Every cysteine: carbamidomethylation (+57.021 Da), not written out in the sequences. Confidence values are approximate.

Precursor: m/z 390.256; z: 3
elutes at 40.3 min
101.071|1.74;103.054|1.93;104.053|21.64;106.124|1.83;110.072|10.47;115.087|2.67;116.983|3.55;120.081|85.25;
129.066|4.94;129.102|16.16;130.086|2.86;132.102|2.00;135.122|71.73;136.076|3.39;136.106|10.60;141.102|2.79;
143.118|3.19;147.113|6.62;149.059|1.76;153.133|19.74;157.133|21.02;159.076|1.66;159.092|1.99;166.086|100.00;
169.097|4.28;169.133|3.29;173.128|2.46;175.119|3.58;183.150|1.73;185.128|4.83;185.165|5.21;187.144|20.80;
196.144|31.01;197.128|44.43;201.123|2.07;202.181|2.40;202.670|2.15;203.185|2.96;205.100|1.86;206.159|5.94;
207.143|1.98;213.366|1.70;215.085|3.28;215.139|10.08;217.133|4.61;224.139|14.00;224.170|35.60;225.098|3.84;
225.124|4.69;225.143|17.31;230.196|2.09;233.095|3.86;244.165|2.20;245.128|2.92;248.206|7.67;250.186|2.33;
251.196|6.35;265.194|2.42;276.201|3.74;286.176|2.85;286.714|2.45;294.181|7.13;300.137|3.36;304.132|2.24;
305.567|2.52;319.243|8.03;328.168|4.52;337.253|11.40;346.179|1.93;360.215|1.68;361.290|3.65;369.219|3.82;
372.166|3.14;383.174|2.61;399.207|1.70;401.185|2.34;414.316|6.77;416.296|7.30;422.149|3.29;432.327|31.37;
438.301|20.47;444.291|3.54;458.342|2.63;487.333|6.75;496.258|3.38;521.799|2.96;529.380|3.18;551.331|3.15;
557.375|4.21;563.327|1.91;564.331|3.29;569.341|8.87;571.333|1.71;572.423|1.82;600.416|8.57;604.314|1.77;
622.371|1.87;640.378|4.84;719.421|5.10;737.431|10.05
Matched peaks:
153.133: y1
224.170: y2
337.253: y3
438.301: y4
569.341: y5
640.378: y6
737.431: y7
369.219: y7^2
185.128: b2
319.243: b3
432.327: b4
529.380: b5
265.194: b5^2
600.416: b6
135.122: y1-H2O
136.106: y1-NH3
206.159: y2-H2O
207.143: y2-NH3
551.331: y5-H2O
622.371: y6-H2O
719.421: y7-H2O
360.215: y7-H2O^2
414.316: b4-H2O
157.133: a2
572.423: a6
286.176: int. TIA
300.137: int. PAM
304.132: int. AMT
328.168: int. MTI-H2O
346.179: int. MTI
361.290: int. LK(+6)I
401.185: int. PAMT
416.296: int. K(+6)IPA
458.342: int. LK(+6)IP
104.053: M immonium
Suggested sequence: ALK(+6)IPAMTIAK(+6) [very high]
Modified residues: a heavy SILAC label on K3 and a heavy SILAC label on K11
Molecular formula: C41[13C]12H97N13O13S
Calculated mass: 1167.7452 Da
Intensity explained: 40%
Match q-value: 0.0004
Protein match: 60 kDa heat shock protein, mitochondrial (Hspd1, P63038)
Location: 471-481
Species: Mus musculus
Neutral mass: 1167.746 Da
Residues whose order the peaks leave open: A1-L2

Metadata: Biological source: Mus musculus. Recorded for this sample: treatment: pulsed SILAC heavy lysine diet. Digestion: trypsin. Precursor fragmentation: HCD.